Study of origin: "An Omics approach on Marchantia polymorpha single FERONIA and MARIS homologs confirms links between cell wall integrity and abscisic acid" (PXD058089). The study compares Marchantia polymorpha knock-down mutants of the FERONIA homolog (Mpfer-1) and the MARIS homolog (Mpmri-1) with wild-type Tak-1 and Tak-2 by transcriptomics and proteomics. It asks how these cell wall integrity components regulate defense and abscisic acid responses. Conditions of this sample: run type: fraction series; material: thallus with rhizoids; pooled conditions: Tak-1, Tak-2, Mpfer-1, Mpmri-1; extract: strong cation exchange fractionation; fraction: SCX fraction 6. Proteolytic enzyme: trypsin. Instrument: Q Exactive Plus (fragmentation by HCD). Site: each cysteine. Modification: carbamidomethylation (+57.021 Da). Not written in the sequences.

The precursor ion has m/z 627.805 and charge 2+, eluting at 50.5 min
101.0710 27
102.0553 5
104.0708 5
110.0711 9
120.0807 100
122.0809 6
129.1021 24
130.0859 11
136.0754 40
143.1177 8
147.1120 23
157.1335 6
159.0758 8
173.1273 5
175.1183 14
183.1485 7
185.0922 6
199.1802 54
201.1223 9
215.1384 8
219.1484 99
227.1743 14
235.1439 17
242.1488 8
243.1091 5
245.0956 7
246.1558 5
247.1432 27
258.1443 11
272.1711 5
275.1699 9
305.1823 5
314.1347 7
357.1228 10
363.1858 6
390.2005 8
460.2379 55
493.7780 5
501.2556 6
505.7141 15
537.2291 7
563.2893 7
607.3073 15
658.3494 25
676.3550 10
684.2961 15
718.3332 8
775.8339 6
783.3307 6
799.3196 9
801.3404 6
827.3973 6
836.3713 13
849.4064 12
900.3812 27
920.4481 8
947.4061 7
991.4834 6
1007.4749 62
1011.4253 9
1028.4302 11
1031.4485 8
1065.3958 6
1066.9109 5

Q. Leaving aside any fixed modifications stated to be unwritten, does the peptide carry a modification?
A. Yes. Mods: oxidation on M7.

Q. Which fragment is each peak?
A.
147.1120 → y1
275.1699 → y2
390.2005 → y3
537.2291 → y4
684.2961 → y5
799.3196 → y6
900.3812 → y7
1028.4302 → y8
227.1743 → b2
129.1021 → y1-H2O
130.0859 → y1-NH3
258.1443 → y2-NH3
836.3713 → y7-CH4SO
505.7141 → y8-H2O²⁺
199.1802 → a2
101.0710 → imm(Q)
120.0807 → imm(F)

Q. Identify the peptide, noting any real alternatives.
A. LLQTDFM[+15.9949]DQK (confident)

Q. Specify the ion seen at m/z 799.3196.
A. mz=799.3196; ion=y6; description=the last 6 residues (DFMDQK), charge 1+

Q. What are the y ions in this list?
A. y1, y2, y3, y4, y5, y6, y7 and y8.

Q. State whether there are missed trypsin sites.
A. It has none.

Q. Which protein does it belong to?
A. Protein TIC 100 (AXG93_4273s1270, A0A176VGH9), residues 292 to 301.